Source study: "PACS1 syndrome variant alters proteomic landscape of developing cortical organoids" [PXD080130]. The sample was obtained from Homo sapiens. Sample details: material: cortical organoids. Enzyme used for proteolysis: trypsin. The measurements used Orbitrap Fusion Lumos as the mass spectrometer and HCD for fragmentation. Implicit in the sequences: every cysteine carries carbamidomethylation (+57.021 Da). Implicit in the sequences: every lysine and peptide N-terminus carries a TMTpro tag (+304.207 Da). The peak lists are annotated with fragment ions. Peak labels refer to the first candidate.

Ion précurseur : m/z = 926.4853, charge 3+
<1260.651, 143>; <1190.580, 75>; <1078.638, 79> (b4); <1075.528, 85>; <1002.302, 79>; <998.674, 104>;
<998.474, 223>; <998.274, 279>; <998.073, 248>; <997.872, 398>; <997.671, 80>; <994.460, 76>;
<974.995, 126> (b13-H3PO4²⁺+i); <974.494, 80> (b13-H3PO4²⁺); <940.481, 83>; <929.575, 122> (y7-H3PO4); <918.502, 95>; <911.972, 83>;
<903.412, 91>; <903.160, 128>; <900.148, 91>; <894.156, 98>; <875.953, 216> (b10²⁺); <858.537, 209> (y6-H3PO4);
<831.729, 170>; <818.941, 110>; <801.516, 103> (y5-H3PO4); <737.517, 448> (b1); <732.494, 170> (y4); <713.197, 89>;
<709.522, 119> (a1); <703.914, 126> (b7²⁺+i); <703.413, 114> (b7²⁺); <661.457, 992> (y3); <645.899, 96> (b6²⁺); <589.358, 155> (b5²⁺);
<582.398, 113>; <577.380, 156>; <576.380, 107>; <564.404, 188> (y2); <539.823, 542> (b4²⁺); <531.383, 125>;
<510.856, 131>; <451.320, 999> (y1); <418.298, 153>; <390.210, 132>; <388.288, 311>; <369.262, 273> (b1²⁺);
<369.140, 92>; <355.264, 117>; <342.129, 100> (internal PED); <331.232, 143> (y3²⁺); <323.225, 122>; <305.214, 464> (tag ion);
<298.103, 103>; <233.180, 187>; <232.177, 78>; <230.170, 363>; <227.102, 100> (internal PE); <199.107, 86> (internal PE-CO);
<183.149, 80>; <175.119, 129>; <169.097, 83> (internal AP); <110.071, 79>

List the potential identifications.
KPEDVLDDDDAGS(ph)APLK (firm, 99%)

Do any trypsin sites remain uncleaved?
Count: 0.